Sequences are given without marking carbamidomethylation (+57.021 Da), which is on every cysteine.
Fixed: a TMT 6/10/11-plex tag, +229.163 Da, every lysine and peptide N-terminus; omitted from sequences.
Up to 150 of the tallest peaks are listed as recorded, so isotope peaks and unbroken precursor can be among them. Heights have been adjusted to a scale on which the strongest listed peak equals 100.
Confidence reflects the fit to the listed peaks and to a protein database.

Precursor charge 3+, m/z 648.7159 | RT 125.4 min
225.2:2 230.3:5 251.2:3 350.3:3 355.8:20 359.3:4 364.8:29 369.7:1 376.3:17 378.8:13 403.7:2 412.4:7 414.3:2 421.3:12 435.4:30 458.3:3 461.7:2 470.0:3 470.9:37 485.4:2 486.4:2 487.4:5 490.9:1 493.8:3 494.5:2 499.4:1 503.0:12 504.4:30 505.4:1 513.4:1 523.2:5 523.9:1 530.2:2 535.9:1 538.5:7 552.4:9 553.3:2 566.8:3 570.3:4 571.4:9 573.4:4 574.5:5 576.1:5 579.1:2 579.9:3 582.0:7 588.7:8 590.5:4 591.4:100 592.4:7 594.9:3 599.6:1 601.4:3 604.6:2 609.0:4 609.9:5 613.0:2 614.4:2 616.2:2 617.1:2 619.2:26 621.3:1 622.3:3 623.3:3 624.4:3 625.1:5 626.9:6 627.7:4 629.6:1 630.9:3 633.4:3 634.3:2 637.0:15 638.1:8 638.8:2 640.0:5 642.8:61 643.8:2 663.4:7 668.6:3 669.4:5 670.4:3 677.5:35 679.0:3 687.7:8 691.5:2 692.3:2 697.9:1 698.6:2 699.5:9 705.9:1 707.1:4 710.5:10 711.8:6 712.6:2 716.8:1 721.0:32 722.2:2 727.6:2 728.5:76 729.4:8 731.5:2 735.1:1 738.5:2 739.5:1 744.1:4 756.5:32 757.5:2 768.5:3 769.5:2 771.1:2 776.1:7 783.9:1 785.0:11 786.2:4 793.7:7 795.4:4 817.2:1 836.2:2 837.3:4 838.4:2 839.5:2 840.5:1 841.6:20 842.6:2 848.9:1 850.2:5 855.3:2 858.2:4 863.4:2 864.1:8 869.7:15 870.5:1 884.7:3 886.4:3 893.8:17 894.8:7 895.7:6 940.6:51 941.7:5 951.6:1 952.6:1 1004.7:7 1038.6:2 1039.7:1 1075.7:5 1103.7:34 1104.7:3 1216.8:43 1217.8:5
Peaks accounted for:
376.3 y1 +K
504.4 y2 +Q
591.4 y3 +S
728.5 y4 +H
364.8 y4^2
841.6 y5 +L
421.3 y5^2
1004.7 y6 +Y
503.0 y6^2
1075.7 y7 +A
538.5 y7^2
594.9 y8^2 +L
744.1 y11^2 +LQG
458.3 b2 +EV
571.4 b3 +L
699.5 b4 +Q
756.5 b5 +G
378.8 b5^2
869.7 b6 +L
435.4 b6^2
940.6 b7 +A
470.9 b7^2
1103.7 b8 +Y
552.4 b8^2
1216.8 b9 +L
677.5 b10^2 +H
721.0 b11^2 +S
573.4 y3-H2O
710.5 y4-H2O
642.8 precursor-H2O^3
505.4 y2 iso1
592.4 y3 iso1
729.4 y4 iso1
757.5 b5 iso1
842.6 y5 iso1
870.5 b6 iso1
941.7 b7 iso1
1104.7 b8 iso1
1217.8 b9 iso1
Proposed peptide: EVLQGLAYLHSQK
Reliability: very strong
Alternatives: none in contention
Modifications: only the fixed ones; Calculated mass: 1943.1246 Da; Error: +0.7 ppm; Matched intensity: 66%; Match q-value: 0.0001; Protein: Mitogen-activated protein kinase kinase kinase kinase 1 (MAP4K1, Q92918); Protein positions: 120-132; Neutral mass: 1943.126 Da; Order not fixed by the main ion series: E1-V2

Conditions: The sample is from Homo sapiens. Experimental condition: run type: fraction series; strain: Jurkat; material: cells; health: T-cell acute lymphoblastic leukemia cell line; time: 4 hours; tmt channels: vehicle (DMSO) x3, ALV1 1 µM, ALV2 1 µM; fraction: 17. Protease: trypsin. Instrument used: Orbitrap Fusion Lumos. Fragmentation used: CID. Fragments were measured at unit resolution, so match them within 0.5 m/z.